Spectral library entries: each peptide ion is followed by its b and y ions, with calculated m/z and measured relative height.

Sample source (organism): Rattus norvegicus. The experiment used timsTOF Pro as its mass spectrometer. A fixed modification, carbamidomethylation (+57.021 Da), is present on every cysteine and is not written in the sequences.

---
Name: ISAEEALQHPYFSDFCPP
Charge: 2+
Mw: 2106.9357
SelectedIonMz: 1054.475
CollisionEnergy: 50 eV
peaks:
  213.123: 630  # y2
  373.154: 1000  # y3
  601.283: 565  # b6
  714.367: 351  # b7
  722.281: 571  # y6
  842.425: 247  # b8
  869.350: 578  # y7
  979.484: 513  # b9
  1239.600: 571  # b11

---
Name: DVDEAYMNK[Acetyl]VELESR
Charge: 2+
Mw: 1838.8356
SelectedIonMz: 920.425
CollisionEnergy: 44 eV
peaks:
  330.130: 295  # b3
  391.194: 1000  # y3
  459.172: 372  # b4
  504.278: 612  # y4
  530.209: 791  # b5
  633.320: 977  # y5
  693.273: 465  # b6
  732.389: 806  # y6
  824.313: 403  # b7
  902.494: 651  # y7
  938.356: 109  # b8
  1016.537: 992  # y8
  1108.462: 171  # b9
  1147.578: 1000  # y9
  1207.530: 364  # b10
  1310.641: 457  # y10
  1336.573: 326  # b11
  1381.678: 240  # y11
  1449.657: 178  # b12

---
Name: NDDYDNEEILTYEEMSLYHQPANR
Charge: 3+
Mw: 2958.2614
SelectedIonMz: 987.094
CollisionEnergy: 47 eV
peaks:
  345.104: 1000  # b3
  457.252: 336  # y4
  508.167: 343  # b4
  585.310: 385  # y5
  623.194: 434  # b5
  722.369: 581  # y6
  737.237: 510  # b6
  819.372: 482  # y13++
  866.280: 245  # b7
  869.896: 846  # y14++
  885.433: 217  # y7
  926.438: 399  # y15++
  995.322: 469  # b8
  1047.502: 923  # y17++
  1085.549: 420  # y9
  1108.406: 224  # b9
  1112.023: 762  # y18++
  1169.044: 581  # y19++
  1216.589: 84  # y10
  1221.491: 350  # b10
  1226.558: 413  # y20++
  1308.090: 168  # y21++
  1345.632: 147  # y11
  1365.603: 755  # y22++
  1637.738: 147  # y13

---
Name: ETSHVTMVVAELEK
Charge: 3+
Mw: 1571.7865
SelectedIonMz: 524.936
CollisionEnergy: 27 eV
peaks:
  276.155: 656  # y2
  389.239: 677  # y3
  455.188: 531  # b4
  518.282: 844  # y4
  589.319: 625  # y5
  628.339: 594  # y11++
  655.305: 1000  # b6
  688.388: 615  # y6
  786.345: 562  # b7
  787.456: 542  # y7

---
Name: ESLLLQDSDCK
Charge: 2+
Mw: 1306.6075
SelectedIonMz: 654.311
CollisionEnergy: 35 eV
peaks:
  307.143: 327  # y2
  422.170: 1000  # y3
  509.202: 711  # y4
  556.334: 846  # b5
  624.229: 87  # y5
  684.393: 500  # b6
  752.288: 567  # y6
  865.372: 221  # y7
  978.456: 510  # y8

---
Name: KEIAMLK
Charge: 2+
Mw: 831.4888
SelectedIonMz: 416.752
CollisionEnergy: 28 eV
peaks:
  258.145: 633  # b2
  260.197: 921  # y2
  391.237: 813  # y3
  442.266: 446  # b4
  462.274: 590  # y4
  573.307: 899  # b5
  575.359: 317  # y5
  686.391: 820  # b6
  704.401: 1000  # y6

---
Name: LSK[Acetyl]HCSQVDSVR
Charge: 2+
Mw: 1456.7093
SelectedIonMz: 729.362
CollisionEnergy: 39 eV
peaks:
  361.219: 496  # y3
  476.246: 597  # y4
  508.288: 714  # b4
  575.315: 529  # y5
  668.318: 588  # b5
  703.373: 672  # y6
  755.350: 378  # b6
  790.405: 496  # y7
  950.436: 1000  # y8
  982.477: 294  # b8
  1087.495: 219  # y9
  1097.504: 202  # b9

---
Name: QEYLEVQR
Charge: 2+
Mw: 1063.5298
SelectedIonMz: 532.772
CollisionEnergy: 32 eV
peaks:
  303.178: 75  # y2
  402.246: 1000  # y3
  421.172: 222  # b3
  531.289: 323  # y4
  644.373: 244  # y5
  807.436: 398  # y6
  936.479: 305  # y7

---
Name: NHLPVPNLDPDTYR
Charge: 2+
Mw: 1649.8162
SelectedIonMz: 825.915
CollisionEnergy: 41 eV
peaks:
  252.109: 775  # b2
  365.193: 834  # b3
  439.230: 172  # y3
  462.246: 65  # b4
  561.314: 240  # b5
  651.310: 1000  # y5
  658.367: 166  # b6
  766.337: 133  # y6
  772.410: 130  # b7
  879.421: 27  # y7
  885.494: 74  # b8
  993.464: 160  # y8
  1000.521: 189  # b9
  1090.516: 349  # y9
  1212.601: 145  # b11
  1286.638: 382  # y11
  1399.722: 112  # y12

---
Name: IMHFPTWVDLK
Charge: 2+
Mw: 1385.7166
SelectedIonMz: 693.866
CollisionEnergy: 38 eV
peaks:
  382.191: 1000  # b3
  474.292: 635  # y4
  529.259: 692  # b4
  626.312: 289  # b5
  858.472: 356  # y7
  1005.540: 231  # y8
  1127.534: 510  # b9
  1142.599: 423  # y9

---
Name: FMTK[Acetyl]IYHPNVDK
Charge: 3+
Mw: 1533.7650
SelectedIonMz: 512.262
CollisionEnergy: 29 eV
peaks:
  262.140: 351  # y2
  361.208: 398  # y3
  475.251: 242  # y4
  493.259: 616  # y8++
  572.304: 1000  # y5
  578.311: 327  # y9++
  628.835: 848  # y10++
  694.356: 403  # y11++
  709.363: 436  # y6
  872.426: 251  # y7
  985.510: 280  # y8

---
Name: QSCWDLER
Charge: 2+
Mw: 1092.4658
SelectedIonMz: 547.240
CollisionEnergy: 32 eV
peaks:
  417.246: 221  # y3
  532.273: 548  # y4
  718.352: 539  # y5
  878.383: 1000  # y6
  919.361: 539  # b7
  965.415: 875  # y7

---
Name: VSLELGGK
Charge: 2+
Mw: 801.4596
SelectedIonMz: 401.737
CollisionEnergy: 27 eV
peaks:
  204.134: 99  # y2
  261.156: 152  # y3
  300.192: 147  # b3
  374.240: 113  # y4
  429.234: 81  # b4
  503.282: 399  # y5
  616.366: 376  # y6
  703.398: 1000  # y7